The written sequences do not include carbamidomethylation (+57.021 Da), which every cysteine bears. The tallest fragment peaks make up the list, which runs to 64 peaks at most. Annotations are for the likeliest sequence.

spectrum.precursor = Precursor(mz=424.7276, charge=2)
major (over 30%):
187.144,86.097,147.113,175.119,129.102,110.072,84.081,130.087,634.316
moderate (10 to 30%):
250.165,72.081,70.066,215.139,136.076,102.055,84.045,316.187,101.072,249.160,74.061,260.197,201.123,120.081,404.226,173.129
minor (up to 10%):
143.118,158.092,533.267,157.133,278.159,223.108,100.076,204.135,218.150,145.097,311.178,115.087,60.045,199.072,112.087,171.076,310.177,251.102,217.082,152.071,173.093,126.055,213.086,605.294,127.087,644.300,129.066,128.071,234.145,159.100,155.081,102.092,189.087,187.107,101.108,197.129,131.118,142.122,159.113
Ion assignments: 74.06 = a1, 84.05 = imm. E-H2O, 86.10 = imm. L/I, 101.07 = imm. Q, 102.06 = imm. E, 112.09 = imm. R-NH3, 158.09 = y1-NH3, 175.12 = y1, 187.14 = a2, 197.13 = b2-H2O, 215.14 = b2, 316.19 = b3, 404.23 = y3, 533.27 = y4, 634.32 = y5
Likeliest peptide: TLTETQR [0.90]
Mods: none
Chemical formula: C34H61N11O14
Calculated mass: 847.4399 Da
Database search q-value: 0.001
From protein: Fucose-specific lectin (CELE_F52E4.5, Q20675)
Location: 125-131
Taxon: Caenorhabditis elegans
Neutral mass: 847.441 Da

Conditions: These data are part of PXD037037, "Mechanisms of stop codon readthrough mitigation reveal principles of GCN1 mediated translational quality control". The study covers Caenorhabditis elegans and Homo sapiens. enzyme=trypsin. Acquisition details: instrument Q Exactive HF, fragmentation HCD.